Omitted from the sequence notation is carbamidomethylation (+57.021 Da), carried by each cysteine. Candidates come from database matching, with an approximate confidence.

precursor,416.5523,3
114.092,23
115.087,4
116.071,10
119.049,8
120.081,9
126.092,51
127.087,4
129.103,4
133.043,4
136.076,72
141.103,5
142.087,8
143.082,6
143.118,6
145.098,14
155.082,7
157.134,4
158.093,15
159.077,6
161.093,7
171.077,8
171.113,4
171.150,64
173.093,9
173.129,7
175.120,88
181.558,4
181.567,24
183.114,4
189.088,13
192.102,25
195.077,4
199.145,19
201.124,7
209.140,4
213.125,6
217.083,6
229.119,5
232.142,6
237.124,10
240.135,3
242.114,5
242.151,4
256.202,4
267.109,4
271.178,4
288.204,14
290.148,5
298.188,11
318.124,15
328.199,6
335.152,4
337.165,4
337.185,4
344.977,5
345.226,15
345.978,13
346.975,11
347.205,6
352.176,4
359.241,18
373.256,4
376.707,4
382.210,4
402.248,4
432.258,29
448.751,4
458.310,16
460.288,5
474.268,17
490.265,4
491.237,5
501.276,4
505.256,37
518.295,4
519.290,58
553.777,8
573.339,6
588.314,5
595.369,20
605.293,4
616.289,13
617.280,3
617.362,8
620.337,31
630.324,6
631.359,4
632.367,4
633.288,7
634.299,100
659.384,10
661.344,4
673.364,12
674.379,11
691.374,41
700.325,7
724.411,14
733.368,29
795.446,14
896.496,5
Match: YTSTAEHVAIR
Reliability: secure
Chemical formula: C54H86N16O18
Precursor mass error: +3.6 ppm
Intensity explained: 23%
Bonds covered: 8 of 10
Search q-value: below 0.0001
From protein: TPR repeat-containing protein associated with Hsp90 (TAH1, P25638)
Protein positions: 67-77
Protein's organism: Saccharomyces cerevisiae
Matched peaks: 136.076 = immonium Y, 158.093 = y1-NH3, 175.120 = y1, 237.124 = a2, 271.178 = y2-NH3, 288.204 = y2, 298.188 = y5(2+), 359.241 = y3, 448.751 = y8(2+), 458.310 = y4, 595.369 = y5, 724.411 = y6, 795.446 = y7, 896.496 = y8

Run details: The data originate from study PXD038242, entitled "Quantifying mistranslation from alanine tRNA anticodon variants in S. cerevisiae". The origin of the sample is Saccharomyces cerevisiae. Sample conditions: material: cells; medium: medium lacking leucine and uracil. The enzyme used for digestion was trypsin. Precursors were fragmented using HCD; instrument: Orbitrap Eclipse.